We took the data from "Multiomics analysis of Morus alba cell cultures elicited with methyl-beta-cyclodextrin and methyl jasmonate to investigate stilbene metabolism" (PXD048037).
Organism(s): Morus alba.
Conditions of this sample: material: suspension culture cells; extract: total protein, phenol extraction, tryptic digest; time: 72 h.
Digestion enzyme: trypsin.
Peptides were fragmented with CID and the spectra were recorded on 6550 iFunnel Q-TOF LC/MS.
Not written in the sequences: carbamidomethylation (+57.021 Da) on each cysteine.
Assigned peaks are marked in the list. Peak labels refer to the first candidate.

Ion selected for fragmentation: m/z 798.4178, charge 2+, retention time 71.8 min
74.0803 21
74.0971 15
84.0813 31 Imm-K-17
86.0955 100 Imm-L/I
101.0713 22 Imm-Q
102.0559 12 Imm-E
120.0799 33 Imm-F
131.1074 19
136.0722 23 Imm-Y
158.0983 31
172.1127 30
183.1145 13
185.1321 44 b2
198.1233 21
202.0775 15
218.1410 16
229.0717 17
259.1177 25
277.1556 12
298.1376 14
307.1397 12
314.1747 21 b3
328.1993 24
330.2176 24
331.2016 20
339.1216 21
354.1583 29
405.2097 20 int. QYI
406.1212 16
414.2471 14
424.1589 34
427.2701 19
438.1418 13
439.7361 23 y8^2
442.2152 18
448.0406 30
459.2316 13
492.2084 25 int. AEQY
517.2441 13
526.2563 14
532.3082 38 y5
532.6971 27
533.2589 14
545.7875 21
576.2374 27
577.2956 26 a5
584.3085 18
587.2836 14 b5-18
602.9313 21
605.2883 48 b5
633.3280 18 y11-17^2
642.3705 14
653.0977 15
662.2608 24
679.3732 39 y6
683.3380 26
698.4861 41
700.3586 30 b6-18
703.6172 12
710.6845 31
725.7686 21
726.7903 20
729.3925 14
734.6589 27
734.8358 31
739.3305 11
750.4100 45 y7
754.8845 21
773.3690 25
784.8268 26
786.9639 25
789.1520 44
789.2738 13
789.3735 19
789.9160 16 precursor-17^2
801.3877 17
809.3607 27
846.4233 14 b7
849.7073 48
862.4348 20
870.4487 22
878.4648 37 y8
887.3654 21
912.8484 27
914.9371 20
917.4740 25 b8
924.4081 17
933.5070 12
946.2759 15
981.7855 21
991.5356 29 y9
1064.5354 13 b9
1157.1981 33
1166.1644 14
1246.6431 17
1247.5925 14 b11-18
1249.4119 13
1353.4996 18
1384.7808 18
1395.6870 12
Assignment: IAEQYIQAFSNIAK (confidence 90%)
PTMs: none
Chemical formula: C73H114N18O22
Monoisotopic mass: 1594.8355 Da
Mass error: -9.1 ppm
Share of listed intensity explained: 33%
Backbone bonds with an ion: 7 of 13
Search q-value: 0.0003
Protein match: Band 7 domain-containing protein (L484_001583, W9QC73)
Protein positions: 357-370
Observed mass: 1594.821 Da
Order not fixed by the main ion series: I1-A2, Q4-Y5, S10-K14